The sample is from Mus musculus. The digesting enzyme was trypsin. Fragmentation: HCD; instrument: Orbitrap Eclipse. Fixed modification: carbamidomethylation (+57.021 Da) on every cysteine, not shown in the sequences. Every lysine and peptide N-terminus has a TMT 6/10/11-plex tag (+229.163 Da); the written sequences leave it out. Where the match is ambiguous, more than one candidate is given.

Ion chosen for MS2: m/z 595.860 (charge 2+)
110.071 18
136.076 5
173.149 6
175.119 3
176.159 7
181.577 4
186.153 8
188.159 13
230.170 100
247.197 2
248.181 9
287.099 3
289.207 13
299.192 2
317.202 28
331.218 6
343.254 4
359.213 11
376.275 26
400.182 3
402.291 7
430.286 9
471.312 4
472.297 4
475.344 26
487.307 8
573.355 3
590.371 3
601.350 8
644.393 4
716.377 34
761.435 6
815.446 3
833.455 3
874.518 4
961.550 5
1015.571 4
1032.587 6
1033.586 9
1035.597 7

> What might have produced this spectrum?
SLGNDVK (0.99)

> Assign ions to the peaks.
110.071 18 ?
136.076 5 ?
173.149 6 ?
175.119 3 ?
176.159 7 ?
181.577 4 ?
186.153 8 ?
188.159 13 ?
230.170 100 whole tag
247.197 2 ?
248.181 9 ?
287.099 3 int. GND
289.207 13 a1
299.192 2 ?
317.202 28 b1
331.218 6 ?
343.254 4 ?
359.213 11 ?
376.275 26 y1
400.182 3 int. LGND
402.291 7 a2
430.286 9 b2
471.312 4 ?
472.297 4 ?
475.344 26 y2
487.307 8 b3
573.355 3 a4
590.371 3 y3
601.350 8 b4
644.393 4 ?
716.377 34 b5
761.435 6 y5
815.446 3 b6
833.455 3 ?
874.518 4 y6
961.550 5 ?
1015.571 4 ?
1032.587 6 ?
1033.586 9 ?
1035.597 7 ?

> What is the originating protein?
Protein Njmu-R1 (Q9CYI0), residues 186 to 192 (not unique: other genes encoding it, 1).

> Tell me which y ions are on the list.
y1, y2, y3, y5 and y6.

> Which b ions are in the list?
b1, b2, b3, b4, b5 and b6.

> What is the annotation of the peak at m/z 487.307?
m/z 487.307 is b3: the first 3 residues (SLG), charge 1+.